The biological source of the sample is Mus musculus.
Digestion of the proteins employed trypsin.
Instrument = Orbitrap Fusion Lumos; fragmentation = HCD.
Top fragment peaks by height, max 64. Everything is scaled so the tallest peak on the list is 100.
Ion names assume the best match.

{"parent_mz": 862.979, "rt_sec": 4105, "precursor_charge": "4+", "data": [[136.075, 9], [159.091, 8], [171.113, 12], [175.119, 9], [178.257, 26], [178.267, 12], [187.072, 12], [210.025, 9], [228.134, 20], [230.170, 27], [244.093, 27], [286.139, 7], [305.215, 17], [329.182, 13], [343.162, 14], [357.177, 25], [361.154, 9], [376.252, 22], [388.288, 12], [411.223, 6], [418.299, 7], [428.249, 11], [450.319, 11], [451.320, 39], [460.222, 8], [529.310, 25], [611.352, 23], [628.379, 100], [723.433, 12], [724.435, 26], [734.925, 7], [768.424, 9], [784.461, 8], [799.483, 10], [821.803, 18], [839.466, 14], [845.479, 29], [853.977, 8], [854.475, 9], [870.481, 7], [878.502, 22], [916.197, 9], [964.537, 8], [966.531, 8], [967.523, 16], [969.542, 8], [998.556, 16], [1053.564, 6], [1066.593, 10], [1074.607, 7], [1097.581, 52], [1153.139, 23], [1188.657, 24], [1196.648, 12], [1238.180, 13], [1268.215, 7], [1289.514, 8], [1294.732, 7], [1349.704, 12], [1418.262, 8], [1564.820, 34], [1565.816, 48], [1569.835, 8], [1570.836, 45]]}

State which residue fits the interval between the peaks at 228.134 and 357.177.
With a residue mass of 129.043, glutamate (E) matches the gap of 129.043.

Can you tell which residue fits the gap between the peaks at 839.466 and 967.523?
The two peaks differ by 128.057; this matches glutamine (Q), residue mass 128.059.

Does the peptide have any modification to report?
Yes: carbamidomethylation on C7, a TMTpro tag on K13, carbamidomethylation on C14, a TMTpro tag on K16, carbamidomethylation on C22 and a TMTpro tag on K23.

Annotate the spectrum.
{"451.32": "y1", "845.48": "y14 3+", "244.09": "int. GGE", "724.44": "y3", "357.18": "b4", "611.35": "y2", "878.50": "y15 3+", "228.13": "b3", "821.80": "y13 3+", "305.22": "tag ion", "998.56": "y18 3+", "967.52": "y5", "839.47": "y4", "343.16": "int. VQD", "329.18": "a4", "171.11": "b2", "799.48": "y8 2+", "1066.59": "y6", "361.15": "int. SC(cam)L", "916.20": "y16 3+", "460.22": "int. VSC(cam)L", "969.54": "y17 3+", "286.14": "int. GEV"}

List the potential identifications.
LGGEVSC(cam)LVAGTK(tmtpro)C(cam)DK(tmtpro)VVQDLC(cam)K(tmtpro)
Probability correct: 0.99

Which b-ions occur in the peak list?
b2, b3 and b4.

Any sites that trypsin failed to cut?
2: after K13 and K16.

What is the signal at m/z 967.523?
At m/z 967.523: y5, corresponding to the last 5 residues (QDLCK), charge 1+.

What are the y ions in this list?
y1, y2, y3, y4, y5, y6, y8, y13, y14, y15, y16, y17 and y18.